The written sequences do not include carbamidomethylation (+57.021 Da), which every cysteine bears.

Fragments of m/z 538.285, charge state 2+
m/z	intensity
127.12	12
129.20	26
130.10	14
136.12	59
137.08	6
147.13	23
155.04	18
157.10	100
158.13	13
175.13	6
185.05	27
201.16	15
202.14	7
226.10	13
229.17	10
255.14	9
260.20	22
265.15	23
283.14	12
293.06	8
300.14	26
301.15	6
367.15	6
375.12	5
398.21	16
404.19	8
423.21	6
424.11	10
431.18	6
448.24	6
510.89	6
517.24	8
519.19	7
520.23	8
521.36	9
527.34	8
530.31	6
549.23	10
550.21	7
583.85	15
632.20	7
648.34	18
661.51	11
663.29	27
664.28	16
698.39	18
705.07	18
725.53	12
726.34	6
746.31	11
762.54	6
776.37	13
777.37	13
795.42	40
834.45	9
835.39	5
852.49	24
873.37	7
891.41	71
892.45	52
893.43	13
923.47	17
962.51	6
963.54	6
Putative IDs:
1. AIDINSSDIK	almost certain, 99%
Intensity explained: 38%; Bond coverage: 7 of 9; Source protein: Protein unc-45 homolog B (UNC45B, Q8IWX7); Position in protein: 69-78; Organism: Homo sapiens; Order not shown by the fragments: A1-I2
Labelled peaks: 147.13 y1, 260.20 y2, 375.12 y3, 549.23 y5, 663.29 y6, 776.37 y7, 891.41 y8, 185.05 b2, 300.14 b3, 527.34 b5, 873.37 y8-H2O, 157.10 a2, 892.45 y8+i

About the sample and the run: Species of origin: Homo sapiens. Experimental condition: material: skeletal muscle biopsy; clinical group: healthy (no neuromuscular disorder); extract: whole tissue protein lysate, tryptic digest. Proteolysis was carried out with trypsin. Fragmentation was carried out by HCD, with Orbitrap Fusion Lumos as the instrument. Low-resolution MS/MS; allow 0.5 m/z on fragment masses.